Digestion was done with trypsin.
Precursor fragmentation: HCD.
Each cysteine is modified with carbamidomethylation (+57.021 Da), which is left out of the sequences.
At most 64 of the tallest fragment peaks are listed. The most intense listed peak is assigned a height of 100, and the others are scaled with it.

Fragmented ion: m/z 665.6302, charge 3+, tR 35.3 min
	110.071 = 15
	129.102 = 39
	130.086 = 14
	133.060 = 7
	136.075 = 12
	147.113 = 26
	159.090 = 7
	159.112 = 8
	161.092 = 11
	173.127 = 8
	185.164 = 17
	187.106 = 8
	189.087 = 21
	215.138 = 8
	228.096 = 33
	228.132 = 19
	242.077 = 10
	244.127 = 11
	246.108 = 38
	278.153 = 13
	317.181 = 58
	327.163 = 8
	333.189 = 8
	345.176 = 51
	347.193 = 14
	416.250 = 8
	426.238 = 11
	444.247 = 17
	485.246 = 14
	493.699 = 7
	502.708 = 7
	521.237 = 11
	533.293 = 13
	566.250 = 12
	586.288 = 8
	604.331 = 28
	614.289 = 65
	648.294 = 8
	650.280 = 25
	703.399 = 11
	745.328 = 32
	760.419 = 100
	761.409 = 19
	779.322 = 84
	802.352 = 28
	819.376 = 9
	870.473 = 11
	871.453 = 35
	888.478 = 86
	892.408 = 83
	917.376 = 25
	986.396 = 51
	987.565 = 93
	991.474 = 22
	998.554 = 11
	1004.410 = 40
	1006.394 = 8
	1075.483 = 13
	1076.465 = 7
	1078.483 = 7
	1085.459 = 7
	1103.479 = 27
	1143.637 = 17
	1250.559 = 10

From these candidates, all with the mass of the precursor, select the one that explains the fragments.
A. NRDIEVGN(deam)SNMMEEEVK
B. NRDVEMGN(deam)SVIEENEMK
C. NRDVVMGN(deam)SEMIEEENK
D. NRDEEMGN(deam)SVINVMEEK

Option B.

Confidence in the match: firm
Peak labels:
y1 147.11
y2 278.15
y4 521.24
y5 650.28
y6 779.32
y7 892.41
y8 991.47
y11 1250.56
b4 485.25
b5 614.29
b6 745.33
b7 802.35
b8 917.38
b9 1004.41
b9^2 502.71
b10 1103.48
y1-18 129.10
y1-17 130.09
b9-18 986.40
b9-18^2 493.70
b10-18 1085.46
a10 1075.48